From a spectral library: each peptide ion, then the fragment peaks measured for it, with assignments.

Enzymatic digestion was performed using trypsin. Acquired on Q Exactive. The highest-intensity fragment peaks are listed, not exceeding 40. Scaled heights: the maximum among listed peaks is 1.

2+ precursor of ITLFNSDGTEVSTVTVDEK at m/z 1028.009
mz[120.081] = 0.64 [immonium F]
mz[129.102] = 0.32 [y1-H2O]
mz[138.054] = 0.09
mz[142.122] = 0.07
mz[147.112] = 0.31 [y1]
mz[155.787] = 0.06
mz[173.128] = 0.09
mz[183.113] = 0.10
mz[187.144] = 0.48 [a2]
mz[197.128] = 0.85 [b2-H2O]
mz[215.138] = 0.74 [b2]
mz[217.715] = 0.06
mz[233.164] = 0.35 [int LF-CO]
mz[240.133] = 0.06
mz[258.144] = 0.36 [y2-H2O]
mz[261.159] = 0.17 [int LF]
mz[262.117] = 0.24 [int FN]
mz[276.154] = 0.34 [y2]
mz[310.211] = 1.00 [b3-H2O]
mz[316.150] = 0.10 [int EVS]
mz[362.206] = 0.06 [int TLF]
mz[371.189] = 0.06
mz[375.202] = 0.12 [int LFN]
mz[391.181] = 0.45 [y3]
mz[430.159] = 0.06
mz[442.310] = 0.19
mz[447.289] = 0.08
mz[470.260] = 0.07
mz[490.250] = 0.20 [y4]
mz[591.296] = 0.68 [y5]
mz[690.367] = 0.23 [y6]
mz[759.320] = 0.07
mz[791.405] = 0.22 [b7]
mz[878.438] = 0.53 [y8]
mz[977.507] = 0.26 [y9]
mz[1106.559] = 0.08 [y10]
mz[1264.614] = 0.13 [b12]
mz[1379.624] = 0.10
mz[1466.658] = 0.11 [y14]
mz[1953.388] = 0.10
Probability correct: 99%

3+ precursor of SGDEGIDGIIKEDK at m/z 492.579
mz[101.071] = 0.06
mz[102.055] = 0.21 [immonium E]
mz[104.053] = 0.06
mz[110.071] = 0.17
mz[117.066] = 0.09 [a2]
mz[120.081] = 0.44
mz[129.066] = 0.11
mz[129.102] = 1.00 [y1-H2O]
mz[130.086] = 0.21 [y1-NH3]
mz[136.075] = 0.63
mz[143.117] = 0.16
mz[145.061] = 0.14 [b2]
mz[147.076] = 0.24
mz[147.112] = 0.23 [y1]
mz[175.071] = 0.09
mz[175.118] = 0.06
mz[203.118] = 0.12
mz[217.081] = 0.06
mz[217.136] = 0.09
mz[223.107] = 0.27
mz[242.186] = 0.09
mz[245.076] = 0.05
mz[251.123] = 0.10
mz[260.086] = 0.07 [b3]
mz[275.207] = 0.07
mz[279.115] = 0.05
mz[283.143] = 0.19
mz[286.139] = 0.06
mz[302.097] = 0.07
mz[311.138] = 0.07
mz[373.171] = 0.07 [y3-H2O]
mz[519.274] = 0.05 [y4]
mz[543.324] = 0.07
mz[603.325] = 0.07
mz[620.846] = 0.07
mz[632.356] = 0.09 [y5]
mz[802.465] = 0.05 [y7]
mz[813.463] = 0.06
mz[917.487] = 0.10 [y8]
mz[966.483] = 0.08
Probability correct: 99%

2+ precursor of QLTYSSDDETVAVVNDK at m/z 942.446
mz[101.071] = 0.11 [a1]
mz[129.065] = 0.16
mz[129.102] = 0.13 [y1-H2O]
mz[130.086] = 0.06 [y1-NH3]
mz[136.075] = 1.00 [immonium Y]
mz[141.065] = 0.11
mz[147.112] = 0.21 [y1]
mz[169.133] = 0.12
mz[171.112] = 0.06 [int VA]
mz[196.144] = 0.29
mz[197.128] = 0.49
mz[214.155] = 0.79 [a2]
mz[224.138] = 0.16 [b2-H2O]
mz[225.123] = 0.24 [b2-NH3]
mz[237.123] = 0.24 [int TY-CO]
mz[242.149] = 0.36 [b2]
mz[251.101] = 0.06 [int YS]
mz[262.139] = 0.23 [y2]
mz[265.117] = 0.10 [int TY]
mz[307.174] = 0.06
mz[308.160] = 0.06
mz[325.186] = 0.26 [b3-H2O]
mz[326.167] = 0.25 [b3-NH3]
mz[329.144] = 0.11 [int VND]
mz[343.197] = 0.23 [b3]
mz[359.156] = 0.21 [y3-NH3]
mz[376.181] = 0.51 [y3]
mz[443.226] = 0.07
mz[475.251] = 0.62 [y4]
mz[574.317] = 0.38 [y5]
mz[645.355] = 0.43 [y6]
mz[744.420] = 0.10 [y7]
mz[845.465] = 0.07 [y8]
mz[974.519] = 0.07 [y9]
mz[1123.444] = 0.06 [b10-NH3]
mz[1204.546] = 0.08 [y11]
mz[1291.606] = 0.07 [y12]
mz[1292.571] = 0.08 [b12-H2O]
mz[1378.610] = 0.10 [y13]
mz[1642.748] = 0.06 [y15]
Probability correct: 99%